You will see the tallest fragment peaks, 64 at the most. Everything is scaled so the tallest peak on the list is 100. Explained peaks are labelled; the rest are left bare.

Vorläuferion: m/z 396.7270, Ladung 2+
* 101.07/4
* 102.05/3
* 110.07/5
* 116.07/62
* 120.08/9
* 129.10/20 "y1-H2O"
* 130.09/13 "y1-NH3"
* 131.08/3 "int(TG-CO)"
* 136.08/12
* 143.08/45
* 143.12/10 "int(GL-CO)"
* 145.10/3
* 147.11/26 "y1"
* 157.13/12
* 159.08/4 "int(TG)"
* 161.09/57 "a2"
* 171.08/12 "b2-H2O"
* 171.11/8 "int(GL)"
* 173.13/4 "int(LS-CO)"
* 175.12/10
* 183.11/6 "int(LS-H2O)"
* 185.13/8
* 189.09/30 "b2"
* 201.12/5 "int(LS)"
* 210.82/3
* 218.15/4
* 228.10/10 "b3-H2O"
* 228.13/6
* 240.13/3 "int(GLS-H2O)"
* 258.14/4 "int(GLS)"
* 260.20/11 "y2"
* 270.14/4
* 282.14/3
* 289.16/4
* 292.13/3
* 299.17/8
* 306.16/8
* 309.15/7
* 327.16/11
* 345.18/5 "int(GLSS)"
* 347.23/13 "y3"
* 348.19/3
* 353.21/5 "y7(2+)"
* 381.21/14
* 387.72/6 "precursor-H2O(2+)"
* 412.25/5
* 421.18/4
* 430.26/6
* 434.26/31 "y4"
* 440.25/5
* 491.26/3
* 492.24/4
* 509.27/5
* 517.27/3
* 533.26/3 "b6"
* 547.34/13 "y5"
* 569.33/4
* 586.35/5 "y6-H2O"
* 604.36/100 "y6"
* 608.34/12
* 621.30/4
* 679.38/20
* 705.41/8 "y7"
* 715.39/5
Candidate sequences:
  STGLSSLK, 99%
Theoretical neutral mass: 791.4389 Da; Mass error: +0.7 ppm; Cleavages seen: 7 of 7; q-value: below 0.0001; Precursor neutral mass: 791.439 Da; Stretches of unproven order: none

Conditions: The origin of the sample is Actinia fragacea. Experimental condition: material: nematocysts; extract: SDT buffer protein extract, trypsin digest. The proteins had been digested by trypsin. What were the spectra measured on? Q Exactive HF.